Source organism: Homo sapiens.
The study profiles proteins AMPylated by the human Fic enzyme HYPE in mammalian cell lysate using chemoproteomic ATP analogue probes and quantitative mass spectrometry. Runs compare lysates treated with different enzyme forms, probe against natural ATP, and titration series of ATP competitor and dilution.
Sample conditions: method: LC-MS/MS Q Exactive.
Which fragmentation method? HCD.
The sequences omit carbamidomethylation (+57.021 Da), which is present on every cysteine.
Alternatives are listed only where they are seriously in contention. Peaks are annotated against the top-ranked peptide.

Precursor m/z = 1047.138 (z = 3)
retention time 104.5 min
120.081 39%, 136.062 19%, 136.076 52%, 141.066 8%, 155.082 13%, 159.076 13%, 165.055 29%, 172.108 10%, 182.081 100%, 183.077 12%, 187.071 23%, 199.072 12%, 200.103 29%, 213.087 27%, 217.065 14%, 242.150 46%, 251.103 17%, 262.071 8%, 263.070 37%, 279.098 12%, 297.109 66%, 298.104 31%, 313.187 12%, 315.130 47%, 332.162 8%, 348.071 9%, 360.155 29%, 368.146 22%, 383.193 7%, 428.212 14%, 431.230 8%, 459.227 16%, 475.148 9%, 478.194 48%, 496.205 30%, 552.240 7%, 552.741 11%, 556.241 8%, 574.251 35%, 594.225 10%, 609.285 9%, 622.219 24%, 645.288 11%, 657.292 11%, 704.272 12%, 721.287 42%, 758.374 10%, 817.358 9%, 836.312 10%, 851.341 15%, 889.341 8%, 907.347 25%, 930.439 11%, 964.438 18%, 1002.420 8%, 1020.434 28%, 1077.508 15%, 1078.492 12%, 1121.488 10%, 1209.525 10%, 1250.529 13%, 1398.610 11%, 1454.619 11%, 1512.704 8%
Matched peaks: 182.081 [y1], 297.109 [y2], 368.146 [y3], 496.205 [y4], 609.285 [y5], 263.070 [b2], 475.148 [b4], 622.219 [b5], 721.287 [b6], 836.312 [b7], 907.347 [b8], 1020.434 [b9], 1121.488 [b10], 1250.529 [b11], 1454.619 [b13], 1209.525 [b21²⁺], 279.098 [y2-H2O], 478.194 [y4-H2O], 199.072 [b2-CH4SO], 657.292 [b6-CH4SO], 889.341 [b8-H2O], 1002.420 [b9-H2O], 594.225 [a5], 159.076 [internal-DA-CO], 172.108 [internal-QA-CO], 187.071 [internal-DA], 200.103 [internal-QA], 213.087 [internal-DP], 242.150 [internal-IQ], 313.187 [internal-IQA], 315.130 [internal-QAD], 360.155 [internal-PDF], 428.212 [internal-IQAD], 459.227 [internal-PDFV], 574.251 [internal-PDFVD], 645.288 [internal-PDFVDA], 120.081 [Imm-F], 136.076 [Imm-Y]
Putative IDs:
* M[Oxidation]DPDFVDALTEFGIFSEEDKDIIQADY - near certain
Theoretical neutral mass: 3138.3903 Da; Matched intensity: 74%; Protein match: Protein adenylyltransferase FICD (FICD, Q9BVA6); Protein positions: 135-161; Organism: Homo sapiens; Observed mass: 3138.392 Da; Order taken from the database: M1-D2, P3-D4, F12-G13, I14-D21